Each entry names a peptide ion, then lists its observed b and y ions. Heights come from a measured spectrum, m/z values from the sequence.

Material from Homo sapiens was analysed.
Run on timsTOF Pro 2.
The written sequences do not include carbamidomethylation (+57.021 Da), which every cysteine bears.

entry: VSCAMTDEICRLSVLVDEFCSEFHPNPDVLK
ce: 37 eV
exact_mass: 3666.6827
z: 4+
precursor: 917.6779
mz_array: [917.947,795.375,917.409,549.216,571.345,721.840,1073.020,641.825,859.896,868.412,1023.485,1323.549,966.943,662.278,650.264,919.500,782.441,347.138,685.388,975.460,1167.448,894.333]
intensity_array: [100,81,71,60,60,60,59,57,57,57,57,53,50,49,45,33,32,31,31,27,23,6]
ann: ["b16 2+","y13 2+","y15 2+","b5","y5","y12 2+","y18 2+","y11 2+","y14 2+","b15 2+","y17 2+","b11","y16 2+","b11 2+","b6","y8","y7","b3","y6","b17 2+","b10","b8"]

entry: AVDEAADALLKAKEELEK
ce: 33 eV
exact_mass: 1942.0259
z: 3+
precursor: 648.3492
mz_array: [886.967,829.454,729.414,544.322,415.182,518.282,600.864,693.896,286.140,846.457,1087.636,969.489,636.382,775.420,974.552,764.933,936.502,647.325,777.904,1200.720,486.219]
intensity_array: [100,46,30,28,20,20,19,18,17,16,15,15,14,13,13,11,10,8,8,8,7]
ann: ["y16 2+","y15 2+","y13 2+","y9 2+","b4","y4","y10 2+","y12 2+","b3","y7","y9","b10","y11 2+","y6","y8","y14 2+","y17 2+","y5","b15 2+","y10","b5"]

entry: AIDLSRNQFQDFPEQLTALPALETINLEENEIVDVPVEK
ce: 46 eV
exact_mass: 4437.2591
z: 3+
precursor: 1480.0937
mz_array: [1520.293,1038.013,571.345,785.440,686.372,472.277,1299.664,1268.673,1094.555,1649.336,1126.089,276.155,1182.631,1173.601,1463.751]
intensity_array: [100,87,85,83,79,72,71,66,55,55,50,44,30,29,21]
ann: ["b27 2+","b18 2+","y5","y7","y6","y4","b23 2+","y23 2+","b19 2+","b29 2+","y20 2+","y2","y21 2+","b10","b26 2+"]

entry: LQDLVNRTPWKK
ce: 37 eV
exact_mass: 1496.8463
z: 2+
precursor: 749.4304
mz_array: [1351.748,1223.653,461.287,1141.684,940.521,357.177,929.532,470.261,1028.600,1256.711,569.329,1037.574]
intensity_array: [100,80,72,67,66,50,50,45,43,43,26,23]
ann: ["b11","b10","y3","y9","b8","b3","y7","b4","y8","y10","b5","b9"]

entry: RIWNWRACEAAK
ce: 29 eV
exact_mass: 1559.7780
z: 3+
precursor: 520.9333
mz_array: [672.325,707.844,570.315,456.751,702.846,572.285,646.304,492.270,649.297,553.264,270.192,578.260,636.806,805.398,289.187,756.394]
intensity_array: [100,79,39,38,38,35,29,29,28,27,23,22,21,20,16,7]
ann: ["b10 2+","b11 2+","b4","b6 2+","y11 2+","b8 2+","y10 2+","b7 2+","y6","y9 2+","b2","y5","b9 2+","y7","y3","b5"]

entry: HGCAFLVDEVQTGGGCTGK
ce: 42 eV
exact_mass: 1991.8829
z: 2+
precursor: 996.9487
mz_array: [785.376,865.383,686.308,1208.521,964.452]
intensity_array: [100,77,73,62,53]
ann: ["b7","y9","b6","y12","y10"]

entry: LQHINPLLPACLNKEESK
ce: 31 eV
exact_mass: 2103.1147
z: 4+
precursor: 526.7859
mz_array: [588.290,606.336,379.209,644.832,539.763,504.245,1175.573,1078.520,806.922,234.145,492.230,749.900,816.473,847.452,352.198,734.368,465.282,492.293,1007.483,620.325,701.374,703.389,929.557]
intensity_array: [100,92,58,45,29,28,27,26,23,22,22,22,18,18,17,16,16,15,15,15,14,12,2]
ann: ["y10 2+","b5","b3","y11 2+","y9 2+","y8 2+","y10","y9","y14 2+","y2","y4","y13 2+","b7","y7","b6 2+","y6","b8 2+","b4","y8","y5","y12 2+","b6","b8"]

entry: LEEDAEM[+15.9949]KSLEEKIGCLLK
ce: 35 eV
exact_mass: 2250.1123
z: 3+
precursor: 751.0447
mz_array: [545.302,601.844,1049.446,646.290,939.927,1089.597,581.768,831.401,372.177,709.408,1162.530,525.226,373.281,710.811,962.414,996.469,1202.681,1420.615,1291.572,1069.521,774.859,1548.710]
intensity_array: [100,85,68,54,41,37,36,36,35,33,31,29,25,22,22,22,22,22,20,19,19,8]
ann: ["y9 2+","y10 2+","b9","b11 2+","b16 2+","y9","b10 2+","b14 2+","b3","y12 2+","b10","b9 2+","y3","b12 2+","b8","b17 2+","y10","b12","b11","y18 2+","b13 2+","b13"]